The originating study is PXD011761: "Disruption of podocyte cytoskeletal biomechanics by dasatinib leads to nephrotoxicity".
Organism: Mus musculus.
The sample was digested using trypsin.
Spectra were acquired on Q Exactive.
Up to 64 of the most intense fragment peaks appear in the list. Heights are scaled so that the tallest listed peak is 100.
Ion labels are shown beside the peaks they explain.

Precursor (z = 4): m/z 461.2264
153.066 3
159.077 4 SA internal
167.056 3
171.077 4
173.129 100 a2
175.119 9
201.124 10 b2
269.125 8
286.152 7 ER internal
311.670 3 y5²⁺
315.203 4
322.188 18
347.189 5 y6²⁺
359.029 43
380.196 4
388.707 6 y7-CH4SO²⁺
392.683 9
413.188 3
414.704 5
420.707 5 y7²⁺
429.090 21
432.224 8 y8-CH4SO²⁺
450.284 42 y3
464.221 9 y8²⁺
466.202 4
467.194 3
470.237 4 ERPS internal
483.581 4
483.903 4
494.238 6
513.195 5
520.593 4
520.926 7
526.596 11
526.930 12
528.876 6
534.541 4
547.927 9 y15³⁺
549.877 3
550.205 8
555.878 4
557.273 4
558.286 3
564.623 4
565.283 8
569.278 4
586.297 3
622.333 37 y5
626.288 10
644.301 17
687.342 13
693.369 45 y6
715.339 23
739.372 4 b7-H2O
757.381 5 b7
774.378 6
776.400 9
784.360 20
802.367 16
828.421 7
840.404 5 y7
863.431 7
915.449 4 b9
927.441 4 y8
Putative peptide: SLERPSSSASM[Oxidation]AGDFRK [90%]
Modified residues: oxidation on M11; Molecular formula: C75H124N24O28S; Precursor mass error: +1.5 ppm; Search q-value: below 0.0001; Source protein: Sorbin and SH3 domain-containing protein 2 (Sorbs2, Q3UTJ2); Residues: 319-335; Protein's organism: Mus musculus; Observed mass: 1840.876 Da; Stretches of unproven order: S1-L2, E3-S7, S8-A9, G13-D14, F15-K17